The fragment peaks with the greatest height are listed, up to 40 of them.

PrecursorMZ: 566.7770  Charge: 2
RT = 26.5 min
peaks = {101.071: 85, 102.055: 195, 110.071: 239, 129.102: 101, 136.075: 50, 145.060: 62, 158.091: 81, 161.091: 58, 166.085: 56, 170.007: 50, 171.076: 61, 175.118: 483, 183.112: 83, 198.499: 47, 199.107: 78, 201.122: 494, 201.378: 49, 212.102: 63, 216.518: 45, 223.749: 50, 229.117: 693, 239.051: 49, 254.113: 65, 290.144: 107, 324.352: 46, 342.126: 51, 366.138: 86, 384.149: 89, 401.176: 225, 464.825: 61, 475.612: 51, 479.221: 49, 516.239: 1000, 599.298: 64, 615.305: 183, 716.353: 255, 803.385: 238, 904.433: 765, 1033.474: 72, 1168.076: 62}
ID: VETSTVPEDR
Match probability: 99%
Runners-up: nothing close
Mods: none; Formula: C46H77N13O20; Matched intensity: 74%; Bond coverage: 8 of 9; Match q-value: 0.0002; Protein match: Uso1 / p115 like vesicle tethering protein, head region containing protein (Bma-uso-1, A0A4E9EVL9); Position in protein: 32-41; Taxon: Brugia malayi; Neutral mass: 1131.539 Da; Order taken from the database: P7-E8
Fragment matches: y1 = 175.118, y2 = 290.144, y4 = 516.239, y5 = 615.305, y6 = 716.353, y7 = 803.385, y8 = 904.433, y9 = 1033.474, b2 = 229.117, y1-NH3 = 158.091, y3-H2O = 401.176, b6-H2O = 599.298, a2 = 201.122, internal PED = 342.126, immonium E = 102.055

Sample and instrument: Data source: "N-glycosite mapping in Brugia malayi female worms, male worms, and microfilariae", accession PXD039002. organism=Brugia malayi. Recorded for this sample: material: whole worms; time: adult female; treatment: PNGase F deglycosylation in 18O water; extract: total tryptic peptides (no enrichment). Proteins were subjected to digestion with trypsin. Fragmentation was carried out by HCD, with Q Exactive as the instrument.